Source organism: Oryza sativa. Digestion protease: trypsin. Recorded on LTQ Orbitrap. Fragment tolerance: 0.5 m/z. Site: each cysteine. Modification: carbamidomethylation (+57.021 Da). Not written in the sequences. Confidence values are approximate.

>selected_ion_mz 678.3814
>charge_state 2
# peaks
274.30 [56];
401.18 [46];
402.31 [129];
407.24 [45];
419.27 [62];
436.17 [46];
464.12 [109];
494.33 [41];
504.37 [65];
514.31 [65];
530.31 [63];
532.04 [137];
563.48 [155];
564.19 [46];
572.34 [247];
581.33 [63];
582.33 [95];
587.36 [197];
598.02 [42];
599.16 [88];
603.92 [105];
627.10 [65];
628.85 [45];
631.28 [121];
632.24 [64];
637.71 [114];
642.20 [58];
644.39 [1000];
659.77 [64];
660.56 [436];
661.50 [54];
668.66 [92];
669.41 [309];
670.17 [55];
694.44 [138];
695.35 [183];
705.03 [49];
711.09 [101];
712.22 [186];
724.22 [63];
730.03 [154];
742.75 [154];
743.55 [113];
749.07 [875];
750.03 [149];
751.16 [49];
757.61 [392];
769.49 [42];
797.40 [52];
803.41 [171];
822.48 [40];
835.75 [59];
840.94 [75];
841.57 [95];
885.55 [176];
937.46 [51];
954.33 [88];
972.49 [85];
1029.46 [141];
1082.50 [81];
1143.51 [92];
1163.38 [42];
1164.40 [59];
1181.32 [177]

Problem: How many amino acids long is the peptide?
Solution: Number of residues: 13.

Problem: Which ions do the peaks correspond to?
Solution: [(274.30, "y2"), (402.31, "y3"), (530.31, "y4"), (563.48, "y11-H2O^2"), (572.34, "y11^2"), (581.33, "b6-H2O"), (582.33, "b6-NH3"), (587.36, "y5"), (599.16, "b6"), (628.85, "y12^2"), (644.39, "y6"), (669.41, "p-H2O^2"), (694.44, "b7-H2O"), (695.35, "b7-NH3"), (712.22, "b7"), (757.61, "y7"), (769.49, "b8"), (885.55, "y8"), (937.46, "b10-NH3"), (972.49, "y9"), (1029.46, "y10"), (1082.50, "b11"), (1143.51, "y11")]

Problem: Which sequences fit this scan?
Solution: VLNGSQIGGQQVR
Conf.: 0.99

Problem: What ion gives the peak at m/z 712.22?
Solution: m/z 712.22 is assigned as b7, that is, the first 7 residues (VLNGSQI), charge 1+.

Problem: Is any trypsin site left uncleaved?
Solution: Zero missed sites.

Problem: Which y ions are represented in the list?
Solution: y2, y3, y4, y5, y6, y7, y8, y9, y10, y11 and y12.

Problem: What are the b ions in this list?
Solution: b6, b7, b8 and b11.